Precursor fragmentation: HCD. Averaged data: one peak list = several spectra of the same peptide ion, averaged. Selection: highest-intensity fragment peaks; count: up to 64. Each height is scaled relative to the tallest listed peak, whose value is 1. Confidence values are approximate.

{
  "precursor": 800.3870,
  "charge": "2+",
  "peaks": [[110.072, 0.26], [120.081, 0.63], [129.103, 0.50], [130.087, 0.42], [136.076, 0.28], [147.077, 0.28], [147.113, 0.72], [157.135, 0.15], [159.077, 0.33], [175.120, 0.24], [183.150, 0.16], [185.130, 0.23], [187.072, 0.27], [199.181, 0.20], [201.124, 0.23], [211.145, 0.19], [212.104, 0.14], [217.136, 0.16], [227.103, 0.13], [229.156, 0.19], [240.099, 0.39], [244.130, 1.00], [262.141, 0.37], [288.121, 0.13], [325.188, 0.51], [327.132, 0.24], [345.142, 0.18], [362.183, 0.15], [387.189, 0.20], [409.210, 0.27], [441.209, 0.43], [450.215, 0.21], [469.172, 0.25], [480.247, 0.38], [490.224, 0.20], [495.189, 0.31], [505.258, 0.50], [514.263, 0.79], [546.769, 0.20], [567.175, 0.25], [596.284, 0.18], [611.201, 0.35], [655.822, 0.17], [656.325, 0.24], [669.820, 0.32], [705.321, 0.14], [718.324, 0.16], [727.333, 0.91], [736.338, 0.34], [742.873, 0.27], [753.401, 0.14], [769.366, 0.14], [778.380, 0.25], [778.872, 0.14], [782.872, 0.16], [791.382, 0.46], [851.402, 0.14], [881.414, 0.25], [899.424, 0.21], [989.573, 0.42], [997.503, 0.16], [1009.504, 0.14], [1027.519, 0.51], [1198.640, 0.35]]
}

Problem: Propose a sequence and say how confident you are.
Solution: DATGIDPVSLIAFDK with a potassium ion in place of a proton (+37.956 Da); the site is not settled (almost certain)

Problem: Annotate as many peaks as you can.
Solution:
244.130 y2-18
147.113 y1
120.081 F immonium
129.103 y1-18
791.382 parent-18^2
989.573 y9
130.087 y1-17
480.247 y4
262.141 y2
159.077 a2
187.072 b2
742.873 y14^2
409.210 y3
327.132 b4-18
345.142 b4
288.121 b3

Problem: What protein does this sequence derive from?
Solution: Large ribosomal subunit protein uL4 (rplD, P60723), residues 171 to 185.

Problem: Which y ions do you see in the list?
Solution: y1, y2, y3, y4, y9 and y14.

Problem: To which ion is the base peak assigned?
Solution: For m/z 244.130, the assignment is y2-18: the last 2 residues (DK), charge 1+ after loss of water.

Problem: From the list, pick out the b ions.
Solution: b2, b3 and b4.